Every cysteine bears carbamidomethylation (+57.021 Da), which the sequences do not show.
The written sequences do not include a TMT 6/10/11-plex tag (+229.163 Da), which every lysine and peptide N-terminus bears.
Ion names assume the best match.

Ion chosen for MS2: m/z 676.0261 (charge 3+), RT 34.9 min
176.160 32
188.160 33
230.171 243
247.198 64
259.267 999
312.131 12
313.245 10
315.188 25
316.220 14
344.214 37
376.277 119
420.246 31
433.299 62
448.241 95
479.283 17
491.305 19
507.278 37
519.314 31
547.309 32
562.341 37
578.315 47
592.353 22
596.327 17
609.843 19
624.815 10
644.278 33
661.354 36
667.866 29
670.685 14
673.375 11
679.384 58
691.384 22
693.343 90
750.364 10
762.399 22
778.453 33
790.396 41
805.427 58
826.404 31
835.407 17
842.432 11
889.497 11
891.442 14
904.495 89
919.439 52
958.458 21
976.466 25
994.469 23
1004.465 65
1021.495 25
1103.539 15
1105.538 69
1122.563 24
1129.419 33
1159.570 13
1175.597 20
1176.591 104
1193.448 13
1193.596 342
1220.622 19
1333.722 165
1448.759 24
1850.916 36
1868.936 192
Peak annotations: 230.17 = whole tag, 316.22 = a1+, 344.21 = b1+, 376.28 = y1+, 479.28 = a2+, 491.31 = y2+, 507.28 = b2+, 578.32 = b3+, 592.35 = y3+, 624.82 = b9++, 679.38 = y4+, 693.34 = b4+, 750.36 = b5+, 778.45 = y5+, 1004.47 = b7-NH3+, 1021.50 = b7+, 1103.54 = b8-NH3+, 1333.72 = y10+, 1448.76 = y11+
Match: NYAN[Deamidated]GRDVQVSTDK, probability 99%
Mods: deamidation on N4; Calculated mass: 2025.0533 Da; Precursor mass error: +1.6 ppm; Intensity explained: 26%; Backbone bonds with an ion: 11 of 13; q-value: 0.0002; Measured neutral mass: 2025.056 Da

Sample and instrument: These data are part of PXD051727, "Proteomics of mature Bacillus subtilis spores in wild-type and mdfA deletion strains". Taxonomy: Bacillus subtilis PY79. Sample conditions: strain: PY79; material: mature spores; extract: high pH reversed-phase peptide fraction; fraction: 3. enzyme=trypsin. Spectra were acquired on Orbitrap Fusion.